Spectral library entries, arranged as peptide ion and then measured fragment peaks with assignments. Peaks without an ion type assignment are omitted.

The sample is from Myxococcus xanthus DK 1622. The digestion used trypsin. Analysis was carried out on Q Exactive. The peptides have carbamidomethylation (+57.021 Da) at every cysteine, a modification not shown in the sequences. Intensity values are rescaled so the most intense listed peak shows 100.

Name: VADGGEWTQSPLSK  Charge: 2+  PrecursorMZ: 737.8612
• 1304.596,24 [y12]
• 1132.571,15 [y10]
• 946.504,47 [y8]
• 760.426,39 [y7]
• 659.372,15 [y6]
• 531.314,35 [y5]
• 444.282,56 [y4]
• 359.121,5 [int. DGGE]
• 286.140,7 [b3]
• 234.145,25 [y2]
• 230.078,6 [int. DGG]
• 171.113,36 [b2]
• 159.092,14 [Imm-W]
• 147.113,50 [y1]
• 143.118,55 [a2]
• 130.086,22 [y1-NH3]
• 129.102,100 [y1-H2O]
• 102.056,17 [Imm-E]
Conf.: 99%

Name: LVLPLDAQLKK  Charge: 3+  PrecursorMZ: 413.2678
• 912.546,10 [y8]
• 815.501,13 [y7]
• 702.415,14 [y6]
• 638.346,4 [int. PLDAQL]
• 587.387,4 [y5]
• 525.269,4 [int. PLDAQ]
• 513.320,4 [y9(2+)]
• 456.779,37 [y8(2+)]
• 447.774,2 [y8-H2O(2+)]
• 439.255,1 [int. LPLD]
• 428.214,3 [int. LDAQ]
• 397.208,1 [int. PLDA]
• 388.293,1 [y3]
• 326.172,5 [int. PLD]
• 315.130,3 [int. DAQ]
• 300.155,1 [int. LDA]
• 275.207,3 [y2]
• 242.186,3 [int. LK]
• 229.118,2 [int. LD]
• 213.160,28 [b2]
• 211.144,11 [int. LP]
• 200.103,1 [int. AQ]
• 187.071,3 [int. DA]
• 185.165,53 [a2]
• 183.149,21 [int. LP-CO]
• 147.113,13 [y1]
• 130.086,7 [y1-NH3]
• 129.102,22 [y1-H2O]
• 101.071,3 [Imm-Q]
• 88.040,1 [Imm-D]
• 86.097,100 [Imm-L/I]
Conf.: 99%

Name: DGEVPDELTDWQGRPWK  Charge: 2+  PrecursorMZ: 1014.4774
• 1627.789,68 [y13]
• 1610.773,5 [y13-NH3]
• 1609.767,3 [y13-H2O]
• 1598.711,4 [b14]
• 1530.732,6 [y12]
• 1415.713,8 [y11]
• 1286.665,10 [y10]
• 1173.579,17 [y9]
• 1072.533,10 [y8]
• 1005.478,3 [precursor-H2O(2+)]
• 957.501,29 [y7]
• 956.965,5 [y16(2+)]
• 928.462,2 [y15(2+)]
• 863.929,10 [y14(2+)]
• 855.364,1 [b8]
• 814.396,64 [y13(2+)]
• 805.889,6 [y13-NH3(2+)]
• 771.424,8 [y6]
• 765.866,1 [y12(2+)]
• 742.287,3 [b7]
• 708.358,7 [y11(2+)]
• 699.348,1 [y11-H2O(2+)]
• 671.284,9 [int. PDELTD]
• 643.368,13 [y5]
• 586.347,1 [y4]
• 528.269,1 [int. WQGR]
• 498.219,1 [b5]
• 455.213,8 [int. PDEL]
• 430.245,14 [y3]
• 401.167,10 [b4]
• 383.153,2 [b4-H2O]
• 373.174,4 [a4]
• 342.129,17 [int. PDE]
• 302.098,100 [b3]
• 286.139,2 [int. GEV]
• 284.138,3 [int. PW]
• 284.088,8 [b3-H2O]
• 274.102,8 [a3]
• 229.118,4 [int. EV]
• 213.087,6 [int. PD]
• 187.071,3 [int. GE]
• 173.056,17 [b2]
• 147.112,3 [y1]
• 145.061,3 [a2]
Conf.: 99%

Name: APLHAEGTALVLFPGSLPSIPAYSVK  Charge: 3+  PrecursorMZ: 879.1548
• 1462.796,9 [y14]
• 1320.731,52 [b13]
• 1315.726,90 [y13]
• 1297.707,6 [y13-H2O]
• 1292.735,5 [a13]
• 1218.674,13 [y12]
• 1173.663,60 [b12]
• 1161.651,10 [y11]
• 1074.615,13 [y10]
• 1060.579,81 [b11]
• 1042.562,5 [b11-H2O]
• 864.484,9 [y8]
• 848.425,36 [b9]
• 820.436,4 [a9]
• 759.375,6 [b8-H2O]
• 732.405,9 [y14(2+) 13C]
• 731.901,8 [y14(2+)]
• 664.367,100 [y6]
• 658.366,32 [y13(2+)]
• 649.360,6 [y13-H2O(2+)]
• 619.322,7 [b6]
• 587.336,14 [b12(2+)]
• 530.793,35 [b11(2+)]
• 521.791,5 [b11-H2O(2+)]
• 518.260,5 [int. PAYSV]
• 490.274,7 [b5]
• 481.261,52 [b10(2+)]
• 472.256,8 [b10-H2O(2+)]
• 424.717,9 [b9(2+)]
• 419.241,7 [b4]
• 355.197,24 [int. PGSL]
• 333.213,8 [y3]
• 332.161,6 [int. PAY]
• 246.182,14 [y2]
• 242.114,38 [int. PGS]
• 224.103,38 [int. PGS-H2O]
• 213.159,5 [int. LV]
Conf.: 99%

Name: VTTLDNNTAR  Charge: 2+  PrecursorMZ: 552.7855
• 1005.497,18 [y9]
• 987.493,2 [y9-H2O]
• 904.448,86 [y8]
• 803.400,54 [y7]
• 690.316,100 [y6]
• 673.286,3 [y6-NH3]
• 672.308,2 [y6-H2O]
• 575.289,44 [y5]
• 558.263,3 [y5-NH3]
• 461.247,9 [y4]
• 444.219,3 [y4-NH3]
• 443.721,2 [y8-H2O(2+)]
• 402.203,6 [y7(2+)]
• 347.203,7 [y3]
• 284.160,34 [b3-H2O]
• 246.156,8 [y2]
• 216.097,2 [int. NT]
• 215.138,10 [int. TL]
• 203.103,11 [int. TT]
• 201.123,39 [b2]
• 197.128,7 [int. TL-H2O]
• 187.144,51 [int. TL-CO]
• 185.093,10 [int. TT-H2O]
• 183.113,36 [b2-H2O]
• 175.120,14 [y1]
• 175.107,8 [int. TT-CO]
• 173.128,62 [a2]
• 157.109,2 [y1-H2O]
• 86.097,32 [Imm-L/I]
Conf.: 99%